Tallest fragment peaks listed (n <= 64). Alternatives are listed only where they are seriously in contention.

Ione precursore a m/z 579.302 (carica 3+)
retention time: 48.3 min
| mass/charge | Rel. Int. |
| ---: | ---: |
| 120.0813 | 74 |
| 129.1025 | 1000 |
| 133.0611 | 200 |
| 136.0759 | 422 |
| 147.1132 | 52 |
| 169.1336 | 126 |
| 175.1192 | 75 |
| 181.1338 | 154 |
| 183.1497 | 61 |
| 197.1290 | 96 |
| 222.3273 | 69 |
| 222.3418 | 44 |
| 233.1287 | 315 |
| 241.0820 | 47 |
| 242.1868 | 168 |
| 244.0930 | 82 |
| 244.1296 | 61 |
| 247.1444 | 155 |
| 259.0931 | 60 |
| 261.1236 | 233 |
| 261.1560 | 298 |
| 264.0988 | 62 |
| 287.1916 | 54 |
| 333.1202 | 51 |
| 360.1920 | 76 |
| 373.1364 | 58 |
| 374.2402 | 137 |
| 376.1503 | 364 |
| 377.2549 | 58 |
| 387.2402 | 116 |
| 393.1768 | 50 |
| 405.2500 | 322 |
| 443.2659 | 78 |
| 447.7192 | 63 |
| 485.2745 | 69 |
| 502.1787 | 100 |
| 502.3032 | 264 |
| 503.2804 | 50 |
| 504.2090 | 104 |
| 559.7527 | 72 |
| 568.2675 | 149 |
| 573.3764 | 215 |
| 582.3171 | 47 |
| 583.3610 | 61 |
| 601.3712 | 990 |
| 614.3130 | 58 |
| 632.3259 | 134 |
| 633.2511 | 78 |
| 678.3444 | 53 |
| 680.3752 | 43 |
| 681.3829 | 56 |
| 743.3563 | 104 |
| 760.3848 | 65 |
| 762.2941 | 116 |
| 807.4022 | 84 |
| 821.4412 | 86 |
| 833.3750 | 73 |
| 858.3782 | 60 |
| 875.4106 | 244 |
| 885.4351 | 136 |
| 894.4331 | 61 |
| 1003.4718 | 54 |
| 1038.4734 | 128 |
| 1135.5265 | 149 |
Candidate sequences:
#1 KIYPVPYDQEELKN | 99%
Modified residues: none | Matched intensity: 70% | Bond coverage: 12 of 13 | From protein: UDP-glucuronosyltransferase 1A6 (UGT1A6, P19224) | Taxon: Homo sapiens | Measured neutral mass: 1734.884 Da | Stretches of unproven order: K1-I2
Interpreted peaks:
m/z 133.06: y1
m/z 136.08: immonium Y
m/z 169.13: internal-PV-CO
m/z 197.13: internal-PV
m/z 233.13: internal-YP-CO
m/z 241.08: internal-EE-H2O
m/z 242.19: b2
m/z 244.09: internal-DQ
m/z 244.13: y2-NH3
m/z 259.09: internal-EE
m/z 261.12: internal-YP
m/z 261.16: y2
m/z 360.19: internal-YPV
m/z 373.14: internal-DQE
m/z 374.24: y3
m/z 376.15: internal-PYD
m/z 377.25: a3
m/z 387.24: b3-H2O
m/z 405.25: b3
m/z 485.27: b4-NH3
m/z 502.18: internal-DQEE
m/z 502.30: b4
m/z 503.28: y4
m/z 504.21: internal-PYDQ
m/z 559.75: y9-NH3 2+
m/z 568.27: y9 2+
m/z 573.38: a5
m/z 583.36: b5-H2O
m/z 601.37: b5
m/z 614.31: y5-H2O
m/z 632.33: y5
m/z 633.25: internal-PYDQE
m/z 743.36: y6-NH3
m/z 760.38: y6
m/z 762.29: internal-PYDQEE
m/z 858.38: y7-NH3
m/z 875.41: y7
m/z 1038.47: y8
m/z 1135.53: y9

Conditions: The sample was taken from Homo sapiens. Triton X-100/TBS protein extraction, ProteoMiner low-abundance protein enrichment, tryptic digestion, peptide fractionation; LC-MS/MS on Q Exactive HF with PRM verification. Conditions of this sample: material: bladder tissue; method: LC-MS/MS, Q Exactive HF. Fragmentation mode: HCD.